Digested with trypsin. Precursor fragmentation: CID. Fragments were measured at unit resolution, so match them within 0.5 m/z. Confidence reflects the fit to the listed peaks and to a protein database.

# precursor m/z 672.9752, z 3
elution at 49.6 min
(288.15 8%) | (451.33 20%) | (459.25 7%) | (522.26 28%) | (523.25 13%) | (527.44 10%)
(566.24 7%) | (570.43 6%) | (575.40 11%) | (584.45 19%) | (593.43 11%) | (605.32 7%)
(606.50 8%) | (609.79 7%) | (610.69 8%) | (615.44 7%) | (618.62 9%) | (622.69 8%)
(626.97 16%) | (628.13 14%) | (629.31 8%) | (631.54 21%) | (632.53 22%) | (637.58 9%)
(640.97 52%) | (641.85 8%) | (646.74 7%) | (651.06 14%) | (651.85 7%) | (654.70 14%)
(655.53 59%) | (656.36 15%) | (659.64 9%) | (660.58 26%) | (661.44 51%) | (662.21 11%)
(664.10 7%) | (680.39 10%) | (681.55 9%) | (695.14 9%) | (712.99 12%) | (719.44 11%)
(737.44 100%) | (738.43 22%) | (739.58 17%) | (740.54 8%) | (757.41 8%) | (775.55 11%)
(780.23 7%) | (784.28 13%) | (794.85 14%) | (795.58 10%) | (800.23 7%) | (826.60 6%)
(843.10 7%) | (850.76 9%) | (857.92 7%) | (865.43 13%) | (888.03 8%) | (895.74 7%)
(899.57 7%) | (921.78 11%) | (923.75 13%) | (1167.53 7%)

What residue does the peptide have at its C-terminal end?
R (arginine).

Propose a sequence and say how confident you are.
EAKDDSEYDNLGSAAYLR
Estimated probability: 0.99

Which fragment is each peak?
451.33,y3
522.26,y4
593.43,y5
680.39,y6
737.44,y7
527.44,b9²⁺
1167.53,b10
584.45,b10²⁺
640.97,b11²⁺
712.99,b13²⁺
865.43,b16²⁺
719.44,y7-H2O
757.41,b7-H2O
575.40,y5-H2O or b10-H2O²⁺
523.25,y4 isotope
738.43,y7 isotope

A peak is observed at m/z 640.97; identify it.
The peak at m/z 640.97 is assigned to b11²⁺, which represents the first 11 residues (EAKDDSEYDNL), charge 2+.

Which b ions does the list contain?
b9, b10, b11, b13 and b16.

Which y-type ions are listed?
y3, y4, y5, y6 and y7.

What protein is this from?
DNA topoisomerase (SAMN02745229_00016, A0A1M5PK89, Butyrivibrio fibrisolvens), residues 152 to 169.